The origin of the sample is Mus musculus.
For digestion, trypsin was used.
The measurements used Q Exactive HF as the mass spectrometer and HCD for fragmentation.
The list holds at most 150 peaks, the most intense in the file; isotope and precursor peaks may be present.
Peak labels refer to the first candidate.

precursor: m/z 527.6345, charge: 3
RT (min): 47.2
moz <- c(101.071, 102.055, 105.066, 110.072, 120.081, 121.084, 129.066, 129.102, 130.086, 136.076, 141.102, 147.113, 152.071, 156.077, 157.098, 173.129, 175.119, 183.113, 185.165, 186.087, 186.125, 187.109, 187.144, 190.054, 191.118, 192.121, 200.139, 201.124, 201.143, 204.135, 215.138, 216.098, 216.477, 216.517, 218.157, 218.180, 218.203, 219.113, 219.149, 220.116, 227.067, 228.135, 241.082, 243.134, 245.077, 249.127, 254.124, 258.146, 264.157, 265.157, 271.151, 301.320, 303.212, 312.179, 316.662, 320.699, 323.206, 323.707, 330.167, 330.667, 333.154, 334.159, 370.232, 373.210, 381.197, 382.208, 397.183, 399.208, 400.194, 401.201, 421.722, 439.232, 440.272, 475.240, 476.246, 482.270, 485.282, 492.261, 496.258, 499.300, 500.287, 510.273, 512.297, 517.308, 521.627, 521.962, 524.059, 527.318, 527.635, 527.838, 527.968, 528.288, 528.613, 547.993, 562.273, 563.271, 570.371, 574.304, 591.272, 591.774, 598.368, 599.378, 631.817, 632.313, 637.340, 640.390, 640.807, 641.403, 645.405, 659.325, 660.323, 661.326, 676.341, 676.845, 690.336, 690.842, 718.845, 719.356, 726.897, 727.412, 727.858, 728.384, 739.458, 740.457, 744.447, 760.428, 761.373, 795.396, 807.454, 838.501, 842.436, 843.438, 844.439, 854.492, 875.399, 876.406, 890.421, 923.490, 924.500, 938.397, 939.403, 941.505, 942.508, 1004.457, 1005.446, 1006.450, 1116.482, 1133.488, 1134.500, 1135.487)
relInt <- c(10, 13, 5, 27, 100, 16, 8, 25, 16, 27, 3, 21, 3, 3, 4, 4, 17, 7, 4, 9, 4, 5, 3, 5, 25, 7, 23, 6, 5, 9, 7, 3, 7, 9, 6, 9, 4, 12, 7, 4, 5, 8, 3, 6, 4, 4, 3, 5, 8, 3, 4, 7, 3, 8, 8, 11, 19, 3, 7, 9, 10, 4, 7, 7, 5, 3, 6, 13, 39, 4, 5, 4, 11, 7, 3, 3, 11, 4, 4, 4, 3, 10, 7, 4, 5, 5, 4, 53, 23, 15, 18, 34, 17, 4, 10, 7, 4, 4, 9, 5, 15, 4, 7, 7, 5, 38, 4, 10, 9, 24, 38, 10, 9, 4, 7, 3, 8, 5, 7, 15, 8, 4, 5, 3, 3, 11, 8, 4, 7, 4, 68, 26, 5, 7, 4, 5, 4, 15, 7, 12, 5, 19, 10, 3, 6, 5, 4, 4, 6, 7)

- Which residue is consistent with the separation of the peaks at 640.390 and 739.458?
  They sit 99.068 apart, and that matches valine (V) (residue mass 99.068).

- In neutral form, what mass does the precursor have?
  From (m/z − 1.00728) × 3 we get 1579.882 Da.

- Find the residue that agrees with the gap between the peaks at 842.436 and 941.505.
  Taking the difference yields 99.069, in agreement with valine (V), residue mass 99.068.

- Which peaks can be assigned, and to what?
  147.11 is y1, 303.21 is y2, 440.27 is y3, 264.16 is y4 2+, 640.39 is y5, 320.70 is y5 2+, 739.46 is y6, 370.23 is y6 2+, 854.49 is y7, 492.26 is y8 2+, 271.15 is b2, 485.28 is b4, 598.37 is b5, 727.41 is b6, 842.44 is b7, 421.72 is b7 2+, 941.51 is b8, 129.10 is y1-H2O, 130.09 is y1-NH3, 510.27 is y4-NH3, 254.12 is b2-NH3, 923.49 is b8-H2O, 570.37 is a5, 521.63 is parent-H2O 3+, 527.64 is parent 3+, 381.20 is int. SHR, 102.06 is imm E, 110.07 is imm H, 521.96 is parent-H2O 3+ 13C, 527.97 is parent 3+ 13C, 740.46 is y6 13C, 843.44 is b7 13C, 844.44 is b7 13C2, 924.50 is b8-H2O 13C, 942.51 is b8 13C

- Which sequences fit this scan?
  NRITLEDVISHRK
Reliability: very strong, 98%

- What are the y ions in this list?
  y1, y2, y3, y4, y5, y6, y7 and y8.

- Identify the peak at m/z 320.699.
  Assignment for m/z 320.699: y5 2+, i.e. the last 5 residues (ISHRK), charge 2+.

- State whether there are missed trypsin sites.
  The enzyme failed to cut after R2 and R12, giving a count of 2.

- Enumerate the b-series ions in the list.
  b2, b4, b5, b6, b7 and b8.